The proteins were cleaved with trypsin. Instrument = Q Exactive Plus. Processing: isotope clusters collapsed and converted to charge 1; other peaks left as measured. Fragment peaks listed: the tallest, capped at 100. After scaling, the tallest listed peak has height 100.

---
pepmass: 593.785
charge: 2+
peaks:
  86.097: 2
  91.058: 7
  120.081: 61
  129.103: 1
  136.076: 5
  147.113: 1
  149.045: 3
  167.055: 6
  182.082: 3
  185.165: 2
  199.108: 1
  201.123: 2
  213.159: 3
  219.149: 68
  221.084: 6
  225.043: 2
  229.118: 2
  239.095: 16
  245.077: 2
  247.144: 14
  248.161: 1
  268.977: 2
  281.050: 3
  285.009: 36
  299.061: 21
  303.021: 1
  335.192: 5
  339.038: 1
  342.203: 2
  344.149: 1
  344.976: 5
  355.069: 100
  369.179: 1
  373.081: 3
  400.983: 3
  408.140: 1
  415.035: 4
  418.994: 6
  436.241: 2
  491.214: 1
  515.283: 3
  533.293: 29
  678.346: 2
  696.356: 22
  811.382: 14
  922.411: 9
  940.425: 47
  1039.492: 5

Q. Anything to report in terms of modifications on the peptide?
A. The answer is no.

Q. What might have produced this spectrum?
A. FVEDYPTSTK
Estimated confidence: secure, 99%
Competing matches: none in contention

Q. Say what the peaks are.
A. 147.113: y1, 248.161: y2, 335.192: y3, 436.241: y4, 533.293: y5, 696.356: y6, 811.382: y7, 940.425: y8, 1039.492: y9, 247.144: b2, 491.214: b4, 129.103: y1-H2O, 515.283: y5-H2O, 678.346: y6-H2O, 922.411: y8-H2O, 219.149: a2, 199.108: int(PT), 201.123: int(VE-CO), 229.118: int(VE), 245.077: int(ED), 408.140: int(EDY), 120.081: imm(F), 136.076: imm(Y)

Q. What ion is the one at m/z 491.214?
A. m/z 491.214 = b4; the first 4 residues (FVED), charge 1+.

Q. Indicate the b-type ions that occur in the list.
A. b2 and b4.

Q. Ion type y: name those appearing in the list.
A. y1, y2, y3, y4, y5, y6, y7, y8 and y9.